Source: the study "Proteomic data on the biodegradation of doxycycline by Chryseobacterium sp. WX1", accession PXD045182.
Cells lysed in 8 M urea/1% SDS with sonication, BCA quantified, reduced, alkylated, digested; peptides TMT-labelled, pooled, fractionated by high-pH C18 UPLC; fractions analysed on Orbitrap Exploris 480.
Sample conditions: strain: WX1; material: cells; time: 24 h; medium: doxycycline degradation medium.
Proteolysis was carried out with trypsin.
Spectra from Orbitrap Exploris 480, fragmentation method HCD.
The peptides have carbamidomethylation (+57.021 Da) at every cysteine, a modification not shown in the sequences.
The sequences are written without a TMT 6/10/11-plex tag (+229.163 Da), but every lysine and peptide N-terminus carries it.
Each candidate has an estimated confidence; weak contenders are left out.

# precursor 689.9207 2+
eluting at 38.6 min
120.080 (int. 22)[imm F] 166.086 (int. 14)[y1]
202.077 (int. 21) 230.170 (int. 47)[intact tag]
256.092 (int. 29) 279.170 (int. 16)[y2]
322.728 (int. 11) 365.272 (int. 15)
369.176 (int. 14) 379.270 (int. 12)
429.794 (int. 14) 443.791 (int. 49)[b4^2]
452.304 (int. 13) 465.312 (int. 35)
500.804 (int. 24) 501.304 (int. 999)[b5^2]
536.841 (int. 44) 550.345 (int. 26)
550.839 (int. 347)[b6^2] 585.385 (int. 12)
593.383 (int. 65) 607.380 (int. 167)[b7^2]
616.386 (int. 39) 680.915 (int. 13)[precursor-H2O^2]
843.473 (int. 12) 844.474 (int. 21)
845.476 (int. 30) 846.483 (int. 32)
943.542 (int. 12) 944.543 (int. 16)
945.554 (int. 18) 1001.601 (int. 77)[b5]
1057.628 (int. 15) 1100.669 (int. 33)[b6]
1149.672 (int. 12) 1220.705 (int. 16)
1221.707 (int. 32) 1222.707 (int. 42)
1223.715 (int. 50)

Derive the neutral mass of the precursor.
That works out to 1377.827 Da: (m/z − 1.00728) × 2.

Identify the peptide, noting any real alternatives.
GKLEDVIF, probability 95%

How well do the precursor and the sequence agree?
The calculated m/z equals 689.9210; accordingly, the error equals -0.4 ppm.

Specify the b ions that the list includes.
b4, b5, b6 and b7.

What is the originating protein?
Inosine-5'-monophosphate dehydrogenase (guaB, A0A5R9PSR5, Chryseobacterium indologenes), residues 425 to 432.